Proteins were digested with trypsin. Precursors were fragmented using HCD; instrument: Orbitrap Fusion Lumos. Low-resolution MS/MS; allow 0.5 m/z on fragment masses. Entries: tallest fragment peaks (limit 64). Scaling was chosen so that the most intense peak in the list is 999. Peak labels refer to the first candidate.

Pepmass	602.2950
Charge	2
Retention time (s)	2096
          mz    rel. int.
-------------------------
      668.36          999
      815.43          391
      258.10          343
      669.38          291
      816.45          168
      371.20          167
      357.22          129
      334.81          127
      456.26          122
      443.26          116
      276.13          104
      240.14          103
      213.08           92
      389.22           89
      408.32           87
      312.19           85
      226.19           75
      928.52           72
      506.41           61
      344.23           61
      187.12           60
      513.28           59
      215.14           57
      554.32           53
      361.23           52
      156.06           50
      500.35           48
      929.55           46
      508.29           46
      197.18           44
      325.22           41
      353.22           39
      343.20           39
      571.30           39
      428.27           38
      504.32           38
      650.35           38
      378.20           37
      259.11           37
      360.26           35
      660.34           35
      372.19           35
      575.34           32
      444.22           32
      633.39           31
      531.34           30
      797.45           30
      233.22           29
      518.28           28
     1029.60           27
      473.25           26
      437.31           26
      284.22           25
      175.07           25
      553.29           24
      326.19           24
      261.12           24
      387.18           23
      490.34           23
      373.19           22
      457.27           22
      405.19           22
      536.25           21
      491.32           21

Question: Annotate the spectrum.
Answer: 156.06 -> y1, 213.08 -> y2, 312.19 -> y3, 443.26 -> y4, 571.30 -> y5, 668.36 -> y6, 334.81 -> y6++, 815.43 -> y7, 408.32 -> y7++, 928.52 -> y8, 1029.60 -> y9, 175.07 -> b2, 276.13 -> b3, 389.22 -> b4, 536.25 -> b5, 633.39 -> b6, 553.29 -> y5-H2O, 554.32 -> y5-NH3, 650.35 -> y6-H2O, 797.45 -> y7-H2O, 258.10 -> b3-H2O, 371.20 -> b4-H2O, 518.28 -> b5-H2O, 361.23 -> a4, 508.29 -> a5, 372.19 -> b4-H2O 13C, 444.22 -> y4 13C, 669.38 -> y6 13C, 816.45 -> y7 13C, 929.55 -> y8 13C

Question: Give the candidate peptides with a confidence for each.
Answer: {"SSTLFPQMVGH": "almost certain, 99%"}

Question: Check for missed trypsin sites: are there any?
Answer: None.

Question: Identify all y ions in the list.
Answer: y1, y2, y3, y4, y5, y6, y7, y8 and y9.